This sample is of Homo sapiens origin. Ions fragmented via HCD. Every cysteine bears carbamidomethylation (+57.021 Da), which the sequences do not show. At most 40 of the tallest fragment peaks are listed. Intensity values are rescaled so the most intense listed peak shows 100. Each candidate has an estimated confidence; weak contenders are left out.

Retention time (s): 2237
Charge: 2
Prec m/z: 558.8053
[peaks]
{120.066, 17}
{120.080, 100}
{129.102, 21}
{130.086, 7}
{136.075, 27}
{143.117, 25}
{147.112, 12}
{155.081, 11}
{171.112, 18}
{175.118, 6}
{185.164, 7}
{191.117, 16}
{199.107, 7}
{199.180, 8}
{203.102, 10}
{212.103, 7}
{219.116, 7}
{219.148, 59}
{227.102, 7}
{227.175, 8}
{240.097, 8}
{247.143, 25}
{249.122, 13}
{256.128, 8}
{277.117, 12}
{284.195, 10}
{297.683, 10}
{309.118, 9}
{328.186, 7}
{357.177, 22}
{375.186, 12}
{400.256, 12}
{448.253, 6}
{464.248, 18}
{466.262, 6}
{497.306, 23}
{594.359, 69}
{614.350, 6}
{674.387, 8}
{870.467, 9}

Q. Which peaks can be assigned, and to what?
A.
120.08 → imm(F)
129.10 → y1-H2O
130.09 → y1-NH3
147.11 → y1
155.08 → internal PG
199.11 → internal EP-CO
219.15 → a2
227.10 → internal EP
247.14 → b2
249.12 → internal FE-CO
277.12 → internal FE
297.68 → y6 2+
400.26 → y4
448.25 → internal PPPGV
497.31 → y5
594.36 → y6
870.47 → y8

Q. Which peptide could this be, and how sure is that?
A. FVFEPPPGVK [99%]